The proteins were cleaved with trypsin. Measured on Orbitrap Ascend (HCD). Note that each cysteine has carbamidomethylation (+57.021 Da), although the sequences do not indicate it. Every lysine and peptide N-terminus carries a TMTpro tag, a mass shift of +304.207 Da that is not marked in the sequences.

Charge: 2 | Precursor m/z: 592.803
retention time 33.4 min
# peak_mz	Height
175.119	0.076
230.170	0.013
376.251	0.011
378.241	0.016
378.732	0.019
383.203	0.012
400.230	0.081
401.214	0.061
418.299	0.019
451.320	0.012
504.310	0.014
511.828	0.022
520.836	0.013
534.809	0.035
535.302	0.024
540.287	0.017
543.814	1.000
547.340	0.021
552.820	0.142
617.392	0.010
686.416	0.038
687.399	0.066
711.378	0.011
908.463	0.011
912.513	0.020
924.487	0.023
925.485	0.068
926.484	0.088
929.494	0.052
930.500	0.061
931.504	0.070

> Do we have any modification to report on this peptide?
Yes, it is modified: phosphorylation on S4.

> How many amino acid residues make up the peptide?
7 residues.

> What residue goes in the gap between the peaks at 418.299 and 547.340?
It works out to 129.041, which fits glutamate (E) (residue mass 129.043).

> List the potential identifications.
IEAS(ph)PQR, 98%

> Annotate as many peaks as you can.
precursor-H3PO4++ = 543.814, y3 = 400.230, y1 = 175.119, b4-H3PO4 = 687.399, b2 = 547.340, b6-H3PO4 = 912.513, b1 = 418.299, y5-H3PO4 = 540.287, y3-NH3 = 383.203

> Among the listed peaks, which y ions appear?
y1 and y3.

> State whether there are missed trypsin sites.
No missed cleavages.

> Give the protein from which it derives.
Methyl-CpG-binding domain protein 5 (MBD5, Q9P267), residues 453 to 459.

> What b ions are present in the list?
b1 and b2.